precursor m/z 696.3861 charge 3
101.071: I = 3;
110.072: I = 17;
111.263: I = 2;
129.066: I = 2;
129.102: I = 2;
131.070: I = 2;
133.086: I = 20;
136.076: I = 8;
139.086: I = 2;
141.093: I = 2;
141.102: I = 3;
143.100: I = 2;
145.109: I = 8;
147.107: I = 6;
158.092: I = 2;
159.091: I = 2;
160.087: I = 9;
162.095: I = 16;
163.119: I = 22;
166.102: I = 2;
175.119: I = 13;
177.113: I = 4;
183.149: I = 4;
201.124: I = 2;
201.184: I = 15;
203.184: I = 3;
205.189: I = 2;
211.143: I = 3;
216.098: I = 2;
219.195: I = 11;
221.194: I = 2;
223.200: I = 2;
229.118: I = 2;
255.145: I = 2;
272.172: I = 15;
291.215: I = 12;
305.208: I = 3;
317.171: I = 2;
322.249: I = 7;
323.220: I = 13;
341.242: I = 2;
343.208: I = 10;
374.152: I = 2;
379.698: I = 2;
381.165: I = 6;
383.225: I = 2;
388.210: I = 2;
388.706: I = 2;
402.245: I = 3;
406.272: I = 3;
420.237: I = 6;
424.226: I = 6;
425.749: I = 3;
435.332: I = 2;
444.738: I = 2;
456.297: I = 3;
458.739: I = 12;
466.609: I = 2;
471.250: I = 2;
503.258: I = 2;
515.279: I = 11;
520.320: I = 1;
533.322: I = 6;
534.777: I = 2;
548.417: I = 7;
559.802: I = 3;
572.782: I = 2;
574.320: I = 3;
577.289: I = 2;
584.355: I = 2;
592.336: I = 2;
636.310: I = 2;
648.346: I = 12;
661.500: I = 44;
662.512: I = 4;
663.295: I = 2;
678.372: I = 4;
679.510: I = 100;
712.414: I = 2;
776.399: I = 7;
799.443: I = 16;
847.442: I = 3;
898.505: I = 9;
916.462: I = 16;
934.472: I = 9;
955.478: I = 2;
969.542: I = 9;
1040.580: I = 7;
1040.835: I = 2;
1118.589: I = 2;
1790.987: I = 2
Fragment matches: 175.119 y1+, 272.172 y2+, 343.208 y3+, 456.297 y4+, 584.355 y5+, 712.414 y6+, 799.443 y7+, 898.505 y8+, 969.542 y9+, 1040.580 y10+, 420.237 b1+, 533.322 b2+, 648.346 b3+, 776.399 b4+, 847.442 b5+, 934.472 b6+, 1118.589 b8+, 158.092 y1-NH3+, 255.145 y2-NH3+, 916.462 b6-H2O+, 101.071 Imm-Q
Peptide call: [iTRAQ8plex]-DLDQASLAAVSQQLAPR
Probability: 0.99
Elemental formula: C82[13C]7H151N26[15N]O30
Mass error: +1.9 ppm
Share of listed intensity explained: 25%
Protein: Talin-1 (TLN1, Q9Y490)
Location: 1674-1690
Species: Homo sapiens
Order not shown by the fragments: none

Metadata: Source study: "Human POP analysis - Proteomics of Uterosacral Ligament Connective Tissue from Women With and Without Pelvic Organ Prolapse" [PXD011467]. organism=Homo sapiens. Sample conditions: material: uterosacral ligament connective tissue. The sample was digested using trypsin. The experiment used Q Exactive as its mass spectrometer.